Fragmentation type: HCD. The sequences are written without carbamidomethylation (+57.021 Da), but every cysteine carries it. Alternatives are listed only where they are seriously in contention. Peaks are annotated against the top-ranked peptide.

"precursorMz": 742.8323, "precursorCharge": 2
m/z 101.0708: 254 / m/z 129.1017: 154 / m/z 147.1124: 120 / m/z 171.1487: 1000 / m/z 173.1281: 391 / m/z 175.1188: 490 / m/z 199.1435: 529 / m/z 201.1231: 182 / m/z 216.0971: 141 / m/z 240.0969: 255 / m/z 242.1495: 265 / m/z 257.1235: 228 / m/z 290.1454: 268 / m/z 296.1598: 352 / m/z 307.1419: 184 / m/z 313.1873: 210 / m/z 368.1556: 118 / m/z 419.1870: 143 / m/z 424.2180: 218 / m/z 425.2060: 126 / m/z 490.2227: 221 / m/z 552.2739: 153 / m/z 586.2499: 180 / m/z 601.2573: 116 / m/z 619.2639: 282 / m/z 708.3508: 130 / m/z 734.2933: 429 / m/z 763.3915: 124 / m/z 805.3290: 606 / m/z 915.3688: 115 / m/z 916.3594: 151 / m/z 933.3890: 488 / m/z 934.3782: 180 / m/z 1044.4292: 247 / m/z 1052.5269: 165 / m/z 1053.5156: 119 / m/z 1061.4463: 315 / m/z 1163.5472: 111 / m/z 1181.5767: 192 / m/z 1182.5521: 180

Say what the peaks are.
y1 = 175.1188, y2 = 290.1454, y3 = 419.1870, y4 = 490.2227, y5 = 619.2639, y6 = 734.2933, y7 = 805.3290, y8 = 933.3890, y9 = 1061.4463, b3 = 296.1598, b4 = 424.2180, b5 = 552.2739, y5-H2O = 601.2573, y8-NH3 = 916.3594, y9-NH3 = 1044.4292, y10-H2O(2+) = 586.2499, int LQ = 242.1495, int QQ = 257.1235, int ALQ = 313.1873, imm(Q) = 101.0708

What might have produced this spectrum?
(pyro)-QALQQQADEAEDR (secure)

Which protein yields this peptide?
Tropomyosin alpha-4 chain (TPM4, P67936), residues 15 to 27.